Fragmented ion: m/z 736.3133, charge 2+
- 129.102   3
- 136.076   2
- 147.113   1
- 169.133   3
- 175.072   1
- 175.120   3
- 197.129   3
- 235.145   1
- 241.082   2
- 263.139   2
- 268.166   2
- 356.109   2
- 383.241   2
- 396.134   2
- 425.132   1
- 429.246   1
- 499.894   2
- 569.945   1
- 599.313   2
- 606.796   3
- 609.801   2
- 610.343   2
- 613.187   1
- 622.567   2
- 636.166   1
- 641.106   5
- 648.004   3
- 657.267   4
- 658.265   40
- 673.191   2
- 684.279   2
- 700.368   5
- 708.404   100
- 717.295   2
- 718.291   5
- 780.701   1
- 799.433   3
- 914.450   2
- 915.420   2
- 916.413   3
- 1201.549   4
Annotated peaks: 147.113: y1, 383.241: y3, 599.313: y5, 700.368: y6, 799.433: y7, 914.450: y8, 241.082: b2, 356.109: b3, 673.191: b6, 129.102: y1-H2O, 425.132: b4-H2O
Proposed peptide: [Gln->pyro-Glu]-QEDSDDVTSEHVK
Certainty: 0.90
Other candidates: none in contention
Mods: cyclisation to pyroglutamate on the N-terminus
Formula: C59H90N16O28
Precursor mass error: +0.7 ppm
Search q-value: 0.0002
Measured neutral mass: 1470.612 Da

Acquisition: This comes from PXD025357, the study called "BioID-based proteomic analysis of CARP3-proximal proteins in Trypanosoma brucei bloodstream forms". Sample: Trypanosoma brucei. Cleavage enzyme: trypsin. Spectra from Q Exactive. The software merged each recognised isotope cluster into one peak at charge 1.